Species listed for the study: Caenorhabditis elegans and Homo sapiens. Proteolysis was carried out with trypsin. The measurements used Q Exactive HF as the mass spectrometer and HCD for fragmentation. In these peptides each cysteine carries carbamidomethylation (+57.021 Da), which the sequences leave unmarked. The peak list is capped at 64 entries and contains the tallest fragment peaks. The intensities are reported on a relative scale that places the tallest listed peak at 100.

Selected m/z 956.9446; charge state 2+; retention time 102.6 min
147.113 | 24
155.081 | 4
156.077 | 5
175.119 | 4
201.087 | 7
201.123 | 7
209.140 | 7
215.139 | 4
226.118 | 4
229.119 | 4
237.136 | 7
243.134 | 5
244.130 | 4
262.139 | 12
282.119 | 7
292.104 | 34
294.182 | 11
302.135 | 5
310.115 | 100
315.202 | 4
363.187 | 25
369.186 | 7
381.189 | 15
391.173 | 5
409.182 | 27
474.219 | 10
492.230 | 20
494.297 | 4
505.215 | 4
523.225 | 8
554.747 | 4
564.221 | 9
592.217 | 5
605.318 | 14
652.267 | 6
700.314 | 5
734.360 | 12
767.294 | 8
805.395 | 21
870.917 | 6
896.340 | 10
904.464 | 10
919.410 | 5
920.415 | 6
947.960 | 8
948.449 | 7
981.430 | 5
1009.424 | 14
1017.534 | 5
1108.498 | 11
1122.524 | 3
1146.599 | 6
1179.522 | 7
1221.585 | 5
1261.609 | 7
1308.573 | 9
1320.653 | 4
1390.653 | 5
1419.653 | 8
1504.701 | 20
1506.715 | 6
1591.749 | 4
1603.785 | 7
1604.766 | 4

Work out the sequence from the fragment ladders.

Precursor (2+) at m/z 956.9446: neutral mass 1911.875 Da.

y series from the C-terminal end, starting value H2O + H+ (19.018):
y1 147.113: +128.095 = K
y2 262.139: +115.026 = D
y3 363.187: +101.048 = T
y4 492.230: +129.043 = E
y5 605.318: +113.088 = L/I
y6 734.360: +129.042 = E
y7 805.395: +71.035 = A
y8 904.464: +99.069 = V
y9 1017.534: +113.070 = L/I
y11 1261.609: +244.075 = tentatively D + E, or M(+15.99) + P, order unknown
y12 1390.653: +129.044 = E
y13 1504.701: +114.048 = N
y14 1603.785: +99.084 = V
Last y -> MH+ (whole peptide): 309.10 = a gap of unknown composition

In the b series, reading runs from the N-terminus and begins at a proton (1.007):
b ion 310.115: +309.108 = a gap of unknown composition
b ion 409.182: +99.067 = V
b ion 523.225: +114.043 = N
b ion 652.267: +129.042 = E
b ion 767.294: +115.027 = D
b ion 896.340: +129.046 = E
b ion 1009.424: +113.084 = L/I
b ion 1108.498: +99.074 = V
b ion 1179.522: +71.024 = A
b ion 1308.573: +129.051 = E

From these steps alone: (309.108 Da)VNEDELVAELETDK. Mass does not tell L from I, so L stands for either.

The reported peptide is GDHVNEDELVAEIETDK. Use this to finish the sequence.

309.108: GDH, 309.107 by calculation
Its calculated mass is 1911.870 Da, and the precursor gives 1911.875.

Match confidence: 99%
Ion assignments: y1+ 147.113 | int. AE 201.087 | int. HV-CO 209.140 | int. EL-CO 215.139 | int. HV 237.136 | int. EL 243.134 | y2-H2O+ 244.130 | y2+ 262.139 | a3+ 282.119 | b3-H2O+ 292.104 | b3+ 310.115 | y3+ 363.187 | a4+ 381.189 | b4-H2O+ 391.173 | b4+ 409.182 | y4-H2O+ 474.219 | y4+ 492.230 | b9++ 505.215 | b5+ 523.225 | b10++ 554.747 | y5+ 605.318 | b6+ 652.267 | y6+ 734.360 | b7+ 767.294 | y7+ 805.395 | y15++ 870.917 | b8+ 896.340 | y8+ 904.464 | a9+ 981.430 | b9+ 1009.424 | y9+ 1017.534 | b10+ 1108.498 | y10+ 1146.599 | b11+ 1179.522 | y11+ 1261.609 | b12+ 1308.573 | y12+ 1390.653 | y13+ 1504.701 | y14+ 1603.785